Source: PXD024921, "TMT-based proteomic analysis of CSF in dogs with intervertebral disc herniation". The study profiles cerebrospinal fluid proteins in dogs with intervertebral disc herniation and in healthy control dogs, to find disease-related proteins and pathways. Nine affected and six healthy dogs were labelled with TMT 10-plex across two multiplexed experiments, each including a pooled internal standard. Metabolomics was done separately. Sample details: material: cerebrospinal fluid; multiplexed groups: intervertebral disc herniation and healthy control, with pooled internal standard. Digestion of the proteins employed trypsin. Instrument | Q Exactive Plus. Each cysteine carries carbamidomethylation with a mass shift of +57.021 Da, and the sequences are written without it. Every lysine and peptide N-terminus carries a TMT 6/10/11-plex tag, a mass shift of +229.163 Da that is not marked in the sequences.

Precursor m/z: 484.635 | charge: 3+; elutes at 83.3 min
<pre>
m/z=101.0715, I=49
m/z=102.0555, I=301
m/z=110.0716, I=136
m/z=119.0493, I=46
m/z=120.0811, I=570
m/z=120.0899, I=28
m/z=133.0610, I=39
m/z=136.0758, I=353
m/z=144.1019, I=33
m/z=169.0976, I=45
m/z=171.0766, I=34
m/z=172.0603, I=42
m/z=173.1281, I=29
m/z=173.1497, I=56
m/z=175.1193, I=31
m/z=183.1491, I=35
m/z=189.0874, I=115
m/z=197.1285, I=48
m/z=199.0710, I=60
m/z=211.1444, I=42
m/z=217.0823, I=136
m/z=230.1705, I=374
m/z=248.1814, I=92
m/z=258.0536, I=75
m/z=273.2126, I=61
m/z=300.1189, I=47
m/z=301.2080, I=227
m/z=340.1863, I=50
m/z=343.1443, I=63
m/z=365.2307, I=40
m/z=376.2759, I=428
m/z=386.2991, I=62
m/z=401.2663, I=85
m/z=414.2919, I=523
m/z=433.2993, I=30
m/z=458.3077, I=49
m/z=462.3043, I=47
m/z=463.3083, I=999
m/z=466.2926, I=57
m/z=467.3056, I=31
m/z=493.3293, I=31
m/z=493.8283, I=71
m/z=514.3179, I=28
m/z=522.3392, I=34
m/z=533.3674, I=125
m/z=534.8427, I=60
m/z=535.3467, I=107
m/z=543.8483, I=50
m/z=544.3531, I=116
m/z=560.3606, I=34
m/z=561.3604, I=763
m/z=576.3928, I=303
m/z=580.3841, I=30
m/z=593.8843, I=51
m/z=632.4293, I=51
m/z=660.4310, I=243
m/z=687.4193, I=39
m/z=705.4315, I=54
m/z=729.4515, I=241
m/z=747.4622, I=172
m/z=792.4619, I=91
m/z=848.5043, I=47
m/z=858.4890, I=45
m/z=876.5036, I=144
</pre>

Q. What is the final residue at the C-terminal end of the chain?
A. Lysine (K).

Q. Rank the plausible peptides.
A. ALFVSELSK - 0.99

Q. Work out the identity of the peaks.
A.
376.28	y1
463.31	y2
576.39	y3
705.43	y4
792.46	y5
301.21	b1
414.29	b2
561.36	b3
660.43	b4
747.46	b5
876.50	b6
687.42	y4-H2O
729.45	b5-H2O
858.49	b6-H2O
273.21	a1
386.30	a2
533.37	a3
632.43	a4
848.50	a6
189.09	internal-SE-CO
199.07	internal-SE-H2O
217.08	internal-SE
102.06	imm. E
120.08	imm. F
230.17	tag ion

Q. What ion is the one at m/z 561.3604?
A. The peak at m/z 561.3604 is assigned to b3, which represents the first 3 residues (ALF), charge 1+.

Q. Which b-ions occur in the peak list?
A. b1, b2, b3, b4, b5 and b6.

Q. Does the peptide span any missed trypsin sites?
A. There are none.

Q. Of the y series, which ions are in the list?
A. y1, y2, y3, y4 and y5.